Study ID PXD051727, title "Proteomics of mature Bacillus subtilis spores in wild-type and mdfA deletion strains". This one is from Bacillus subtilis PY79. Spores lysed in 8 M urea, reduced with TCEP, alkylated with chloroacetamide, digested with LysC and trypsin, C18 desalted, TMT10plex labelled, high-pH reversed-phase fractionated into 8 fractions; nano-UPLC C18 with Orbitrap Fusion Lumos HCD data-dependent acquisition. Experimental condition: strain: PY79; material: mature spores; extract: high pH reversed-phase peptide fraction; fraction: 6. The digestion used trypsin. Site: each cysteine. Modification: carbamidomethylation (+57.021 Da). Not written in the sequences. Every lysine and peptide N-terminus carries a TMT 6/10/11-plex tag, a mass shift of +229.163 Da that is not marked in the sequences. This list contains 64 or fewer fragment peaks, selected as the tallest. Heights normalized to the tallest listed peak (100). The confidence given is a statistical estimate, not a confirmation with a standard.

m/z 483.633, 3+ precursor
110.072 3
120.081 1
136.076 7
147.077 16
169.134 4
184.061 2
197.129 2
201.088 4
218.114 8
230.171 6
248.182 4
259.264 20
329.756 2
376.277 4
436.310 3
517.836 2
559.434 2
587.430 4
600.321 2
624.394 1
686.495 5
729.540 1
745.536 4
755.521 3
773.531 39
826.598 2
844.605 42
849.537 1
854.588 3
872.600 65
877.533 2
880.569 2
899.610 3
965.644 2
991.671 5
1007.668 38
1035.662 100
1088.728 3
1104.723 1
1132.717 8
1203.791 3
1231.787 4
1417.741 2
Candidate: KVSVYPVAQ (near certain)
Modified residues: only the fixed ones | Chemical formula: C62[13C]8H115N13[15N]2O17 | Intensity explained: 85% | Backbone bonds with an ion: 8 of 8 | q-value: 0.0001 | From protein: Large ribosomal subunit protein bL27 (rpmA, P05657) | Taxon: Bacillus subtilis
Peak assignments:
147.08,y1
218.11,y2
587.43,b1
686.50,b2
773.53,b3
872.60,b4
1035.66,b5
1132.72,b6
1231.79,b7
201.09,y2-NH3
755.52,b3-H2O
854.59,b4-H2O
559.43,a1
745.54,a3
844.61,a4
1007.67,a5
1104.72,a6
1203.79,a7
169.13,PV-CO internal
197.13,PV internal
136.08,imm. Y
230.17,intact tag